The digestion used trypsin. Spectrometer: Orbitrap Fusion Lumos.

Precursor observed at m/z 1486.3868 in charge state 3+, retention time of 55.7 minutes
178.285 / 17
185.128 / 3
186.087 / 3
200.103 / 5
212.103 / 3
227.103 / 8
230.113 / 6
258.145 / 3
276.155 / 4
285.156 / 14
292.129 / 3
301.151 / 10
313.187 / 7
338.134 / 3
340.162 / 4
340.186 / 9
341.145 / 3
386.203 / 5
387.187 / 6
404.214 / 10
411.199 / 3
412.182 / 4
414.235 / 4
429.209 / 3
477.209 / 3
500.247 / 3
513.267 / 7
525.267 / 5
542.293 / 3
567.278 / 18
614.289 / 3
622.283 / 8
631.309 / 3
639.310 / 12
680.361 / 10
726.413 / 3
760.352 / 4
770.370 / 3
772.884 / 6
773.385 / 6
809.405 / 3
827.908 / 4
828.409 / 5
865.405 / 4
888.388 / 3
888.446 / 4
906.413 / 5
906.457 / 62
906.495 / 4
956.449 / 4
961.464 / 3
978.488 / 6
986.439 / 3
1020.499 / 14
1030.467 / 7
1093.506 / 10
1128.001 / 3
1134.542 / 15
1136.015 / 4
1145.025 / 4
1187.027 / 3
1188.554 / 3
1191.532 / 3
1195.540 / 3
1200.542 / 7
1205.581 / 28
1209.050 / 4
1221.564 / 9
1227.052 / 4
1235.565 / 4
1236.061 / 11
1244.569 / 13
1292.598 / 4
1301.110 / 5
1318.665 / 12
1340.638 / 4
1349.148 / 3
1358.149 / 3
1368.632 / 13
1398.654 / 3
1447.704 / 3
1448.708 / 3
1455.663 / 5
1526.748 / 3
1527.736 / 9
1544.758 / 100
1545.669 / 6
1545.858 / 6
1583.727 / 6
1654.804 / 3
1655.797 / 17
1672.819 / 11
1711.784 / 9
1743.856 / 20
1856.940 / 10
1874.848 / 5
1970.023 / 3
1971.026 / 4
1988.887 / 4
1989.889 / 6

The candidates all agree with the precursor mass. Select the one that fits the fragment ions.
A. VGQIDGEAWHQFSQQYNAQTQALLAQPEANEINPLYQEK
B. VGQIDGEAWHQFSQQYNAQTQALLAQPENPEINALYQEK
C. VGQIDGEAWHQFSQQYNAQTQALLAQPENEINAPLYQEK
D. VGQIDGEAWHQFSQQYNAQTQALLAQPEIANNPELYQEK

Answer: D (VGQIDGEAWHQFSQQYNAQTQALLAQPEIANNPELYQEK).

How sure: firm
Peak annotations: int(AL) 185.128, int(GQ) 186.087, int(AQ) 200.103, int(NP) 212.103, int(PE) 227.103, int(QT) 230.113, y2-H2O 258.145, y2 276.155, b3 285.156, int(QY) 292.129, int(AQT) 301.151, int(QAL) 313.187, int(PEI) 340.186, int(NPE) 341.145, y3-H2O 386.203, y3-NH3 387.187, y3 404.214, int(TQAL) 414.235, int(AQTQ) 429.209, int(QYNA) 477.209, b5 513.267, int(PEIAN) 525.267, y4 567.278, int(PELYQ) 631.309, int(PEIANN) 639.310, y5 680.361, int(PELYQE) 760.352, b8 770.370, y13++ 772.884, y13++ isotope 773.385, y6 809.405, y14-H2O++ 827.908, y14-H2O++ isotope 828.409, y7-H2O 888.446, y7 906.457, b9 956.449, b17-NH3++ 986.439, y8 1020.499, b18++ 1030.467, b10 1093.506, y9 1134.542, b20-H2O++ 1136.015, b20++ 1145.025, y10-NH3 1188.554, b21-NH3++ 1200.542, y10 1205.581, b21++ 1209.050, b11 1221.564, b22-H2O++ 1235.565, b22-NH3++ 1236.061, b22++ 1244.569, b23-NH3++ 1292.598, b23++ 1301.110, y11 1318.665, a12 1340.638, b24-NH3++ 1349.148, b12 1368.632, y12 1447.704, y12 isotope 1448.708, b13 1455.663, y13-H2O 1526.748, y13-NH3 1527.736, y13 1544.758, b14 1583.727, y14-H2O 1654.804, y14-NH3 1655.797, y14 1672.819, b15 1711.784, y15 1743.856, y16 1856.940, b16 1874.848, y17 1970.023, y17 isotope 1971.026, b17 1988.887, b17 isotope 1989.889